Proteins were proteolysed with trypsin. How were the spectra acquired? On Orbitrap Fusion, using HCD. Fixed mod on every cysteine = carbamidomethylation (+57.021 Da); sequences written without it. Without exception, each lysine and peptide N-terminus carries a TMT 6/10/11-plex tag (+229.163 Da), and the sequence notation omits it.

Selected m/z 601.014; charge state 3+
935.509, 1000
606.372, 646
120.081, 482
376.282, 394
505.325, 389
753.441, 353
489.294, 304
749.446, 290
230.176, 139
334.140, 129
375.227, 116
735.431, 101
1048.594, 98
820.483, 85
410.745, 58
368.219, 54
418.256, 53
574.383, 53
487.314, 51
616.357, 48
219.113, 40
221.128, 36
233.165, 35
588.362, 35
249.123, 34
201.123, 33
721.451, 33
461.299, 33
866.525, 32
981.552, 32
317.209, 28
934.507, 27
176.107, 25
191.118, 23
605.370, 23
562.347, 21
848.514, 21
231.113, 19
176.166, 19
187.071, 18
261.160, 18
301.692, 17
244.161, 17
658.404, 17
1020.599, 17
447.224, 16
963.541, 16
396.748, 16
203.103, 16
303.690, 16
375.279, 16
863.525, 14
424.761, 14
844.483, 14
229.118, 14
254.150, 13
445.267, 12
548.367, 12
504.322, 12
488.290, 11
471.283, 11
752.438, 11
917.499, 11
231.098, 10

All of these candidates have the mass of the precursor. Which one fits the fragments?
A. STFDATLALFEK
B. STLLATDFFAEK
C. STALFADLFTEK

C.

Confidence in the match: 99%
Fragment assignments:
| m/z | ion |
|---|---|
| 120.08 | F immonium |
| 187.07 | int(AD) |
| 191.12 | int(FA-CO) |
| 201.12 | int(DL-CO) |
| 203.10 | int(TE-CO) |
| 219.11 | int(FA) |
| 221.13 | int(FT-CO) |
| 229.12 | int(DL) |
| 231.10 | int(TE) |
| 231.11 | int(FT-H2O) |
| 233.17 | int(LF-CO) |
| 244.16 | y(2)-H2O++ |
| 249.12 | int(FT) |
| 261.16 | int(LF) |
| 303.69 | y(3)++ |
| 317.21 | b(1) |
| 334.14 | int(FAD) |
| 368.22 | y(4)-H2O++ |
| 376.28 | y(1) |
| 418.26 | b(2) |
| 424.76 | y(5)-H2O++ |
| 447.22 | int(LFAD) |
| 461.30 | a(3) |
| 471.28 | b(3)-H2O |
| 487.31 | y(2)-H2O |
| 488.29 | y(2)-NH3 |
| 489.29 | b(3) |
| 505.33 | y(2) |
| 588.36 | y(3)-H2O |
| 606.37 | y(3) |
| 721.45 | a(5) |
| 735.43 | y(4)-H2O |
| 749.45 | b(5) |
| 753.44 | y(4) |
| 820.48 | b(6) |
| 848.51 | y(5)-H2O |
| 866.53 | y(5) |
| 917.50 | b(7)-H2O |
| 935.51 | b(7) |
| 963.54 | y(6)-H2O |
| 981.55 | y(6) |
| 1020.60 | a(8) |
| 1048.59 | b(8) |